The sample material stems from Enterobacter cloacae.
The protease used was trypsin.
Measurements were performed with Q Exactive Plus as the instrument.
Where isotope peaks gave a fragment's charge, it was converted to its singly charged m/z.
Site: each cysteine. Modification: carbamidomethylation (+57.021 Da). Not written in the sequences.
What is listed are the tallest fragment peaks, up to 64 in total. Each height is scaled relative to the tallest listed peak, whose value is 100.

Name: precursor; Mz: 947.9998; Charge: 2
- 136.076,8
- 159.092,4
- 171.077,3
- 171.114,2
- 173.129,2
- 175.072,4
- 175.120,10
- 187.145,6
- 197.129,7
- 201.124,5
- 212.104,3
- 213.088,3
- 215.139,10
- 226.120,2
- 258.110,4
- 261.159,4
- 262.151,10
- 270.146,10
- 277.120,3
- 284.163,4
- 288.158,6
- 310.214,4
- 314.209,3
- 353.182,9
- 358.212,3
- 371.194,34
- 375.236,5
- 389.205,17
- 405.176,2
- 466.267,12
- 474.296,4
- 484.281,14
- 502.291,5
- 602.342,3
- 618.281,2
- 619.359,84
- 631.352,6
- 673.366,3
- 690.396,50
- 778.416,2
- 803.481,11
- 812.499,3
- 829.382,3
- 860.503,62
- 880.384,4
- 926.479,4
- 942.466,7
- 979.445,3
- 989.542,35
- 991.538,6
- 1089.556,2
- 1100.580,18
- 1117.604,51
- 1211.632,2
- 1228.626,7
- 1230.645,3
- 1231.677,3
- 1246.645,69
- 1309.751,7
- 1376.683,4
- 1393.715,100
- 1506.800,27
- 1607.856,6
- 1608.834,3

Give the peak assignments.
175.120 is y1, 262.151 is y2, 375.236 is y3, 619.359 is y5, 690.396 is y6, 803.481 is y7, 860.503 is y8, 989.542 is y9, 1117.604 is y10, 1246.645 is y11, 1393.715 is y12, 1506.800 is y13, 1607.856 is y14, 175.072 is b2, 288.158 is b3, 389.205 is b4, 502.291 is b5, 358.212 is y3-NH3, 673.366 is y6-NH3, 1100.580 is y10-NH3, 1228.626 is y11-H2O, 1376.683 is y12-NH3, 270.146 is b3-H2O, 371.194 is b4-H2O, 484.281 is b5-H2O, 631.352 is b6-H2O, 474.296 is a5, 171.114 is int GL, 173.129 is int SL-CO, 187.145 is int LT-CO, 197.129 is int LT-H2O, 201.124 is int SL, 215.139 is int LT, 258.110 is int EQ, 261.159 is int LF, 277.120 is int FE, 405.176 is int FEQ, 1608.834 is y14 13C

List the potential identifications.
SSLTLFEQEGLAPFLSR (0.99)

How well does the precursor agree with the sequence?
The calculated value is m/z 947.9991, and the resulting error is +0.7 ppm.

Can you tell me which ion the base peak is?
m/z 1393.715 corresponds to y12, i.e. the last 12 residues (FEQEGLAPFLSR), charge 1+.

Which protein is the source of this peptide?
Bifunctional ligase/repressor BirA (birA, A0A330GFZ1), residues 248 to 264.